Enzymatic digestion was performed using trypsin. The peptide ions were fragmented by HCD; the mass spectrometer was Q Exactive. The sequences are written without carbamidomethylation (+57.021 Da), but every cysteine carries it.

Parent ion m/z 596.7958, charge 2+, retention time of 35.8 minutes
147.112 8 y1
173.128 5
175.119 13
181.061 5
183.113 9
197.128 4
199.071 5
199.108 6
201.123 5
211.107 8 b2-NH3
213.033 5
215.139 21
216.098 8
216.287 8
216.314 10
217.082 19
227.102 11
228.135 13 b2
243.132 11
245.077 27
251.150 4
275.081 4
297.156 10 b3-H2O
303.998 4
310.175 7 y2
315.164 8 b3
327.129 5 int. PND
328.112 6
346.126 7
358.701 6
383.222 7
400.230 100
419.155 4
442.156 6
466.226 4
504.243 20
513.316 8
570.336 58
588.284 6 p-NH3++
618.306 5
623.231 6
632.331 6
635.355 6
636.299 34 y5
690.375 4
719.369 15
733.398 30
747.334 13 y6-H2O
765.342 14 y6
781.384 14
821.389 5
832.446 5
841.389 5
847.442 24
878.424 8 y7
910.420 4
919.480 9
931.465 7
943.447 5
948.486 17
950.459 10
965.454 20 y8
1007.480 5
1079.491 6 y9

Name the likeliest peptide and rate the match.
LNSIEPNDYK
ID confidence: 99%
Lower-ranked matches: none
Likely interfering peptide: DETNYGIPQR (2+), giving 175.119 = y1, 245.077 = b2, 346.126 = b3, 400.230 = y3, 513.316 = y4, 570.336 = y5, 623.231 = b5, 733.398 = y6, 847.442 = y7, 948.486 = y8